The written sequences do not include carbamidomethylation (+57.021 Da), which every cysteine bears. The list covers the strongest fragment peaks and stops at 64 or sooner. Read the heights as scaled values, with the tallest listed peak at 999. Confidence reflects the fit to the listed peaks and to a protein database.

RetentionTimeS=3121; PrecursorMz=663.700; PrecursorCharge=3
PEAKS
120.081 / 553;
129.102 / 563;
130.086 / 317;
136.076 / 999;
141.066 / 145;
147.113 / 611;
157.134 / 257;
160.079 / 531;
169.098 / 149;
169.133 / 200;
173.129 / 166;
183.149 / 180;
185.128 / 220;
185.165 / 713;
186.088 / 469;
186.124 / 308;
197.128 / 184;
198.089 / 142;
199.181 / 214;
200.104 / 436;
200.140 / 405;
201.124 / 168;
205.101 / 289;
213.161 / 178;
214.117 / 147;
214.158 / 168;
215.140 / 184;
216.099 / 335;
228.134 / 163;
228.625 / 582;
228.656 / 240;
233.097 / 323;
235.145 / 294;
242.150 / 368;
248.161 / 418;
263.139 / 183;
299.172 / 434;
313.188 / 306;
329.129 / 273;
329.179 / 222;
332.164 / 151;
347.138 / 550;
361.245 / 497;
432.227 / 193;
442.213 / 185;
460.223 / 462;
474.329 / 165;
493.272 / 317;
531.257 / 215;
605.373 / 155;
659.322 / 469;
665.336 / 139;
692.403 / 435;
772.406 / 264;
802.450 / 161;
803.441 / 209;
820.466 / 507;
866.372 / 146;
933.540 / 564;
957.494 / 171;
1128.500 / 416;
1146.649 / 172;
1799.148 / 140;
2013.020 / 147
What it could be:
#1 MTNIAQIANVLQSMILTK - 99%
Chemical formula: C86H153N23O26S2 | Monoisotopic mass: 1988.0799 Da | Share of listed intensity explained: 46% | Bond coverage: 16 of 17 | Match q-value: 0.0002 | Measured neutral mass: 1988.078 Da
Fragment ions: y1-H2O = 129.102, y1-NH3 = 130.086, y1 = 147.113, a2 = 205.101, b2 = 233.097, y2 = 248.161, internal-NIA = 299.172, internal-IAQ = 313.188, b3-H2O = 329.129, internal-SMI = 332.164, b3 = 347.138, y3 = 361.245, a4 = 432.227, b4-H2O = 442.213, b4 = 460.223, y4 = 474.329, b5 = 531.257, y5 = 605.373, b6 = 659.322, y6 = 692.403, b7 = 772.406, y7-H2O = 802.450, y7-NH3 = 803.441, y7 = 820.466, y8 = 933.540, b9 = 957.494, y10 = 1146.649

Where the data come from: The digesting enzyme was trypsin. Spectra were recorded on Q Exactive HF using HCD fragmentation.